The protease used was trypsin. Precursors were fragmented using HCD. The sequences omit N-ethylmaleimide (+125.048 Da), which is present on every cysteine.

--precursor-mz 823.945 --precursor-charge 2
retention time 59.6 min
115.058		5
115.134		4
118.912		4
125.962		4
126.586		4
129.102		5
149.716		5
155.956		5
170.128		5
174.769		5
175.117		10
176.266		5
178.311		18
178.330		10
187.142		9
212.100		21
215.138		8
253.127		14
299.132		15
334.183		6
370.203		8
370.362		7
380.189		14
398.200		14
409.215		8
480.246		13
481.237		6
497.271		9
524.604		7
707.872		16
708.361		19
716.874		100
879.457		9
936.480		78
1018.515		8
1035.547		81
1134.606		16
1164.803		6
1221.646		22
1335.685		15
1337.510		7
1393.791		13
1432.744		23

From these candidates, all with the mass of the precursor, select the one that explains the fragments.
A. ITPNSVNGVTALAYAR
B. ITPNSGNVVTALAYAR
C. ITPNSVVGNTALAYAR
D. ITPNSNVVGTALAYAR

Choose C, ITPNSVVGNTALAYAR. Count the b and y ions that match: 9 for A, 8 for B, 11 for C and 8 for D.

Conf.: 0.99
Assigned peaks:
mz,ion
175.117,y(1)+
409.215,y(3)+
480.246,y(4)+
879.457,y(8)+
936.480,y(9)+
1035.547,y(10)+
1134.606,y(11)+
1221.646,y(12)+
1335.685,y(13)+
1432.744,y(14)+
716.874,y(14)++
215.138,b(2)+
1018.515,y(10)-NH3+
707.872,y(14)-H2O++
708.361,y(14)-NH3++
187.142,a(2)+
212.100,internal PN
299.132,internal PNS
370.203,internal VVGN
398.200,internal PNSV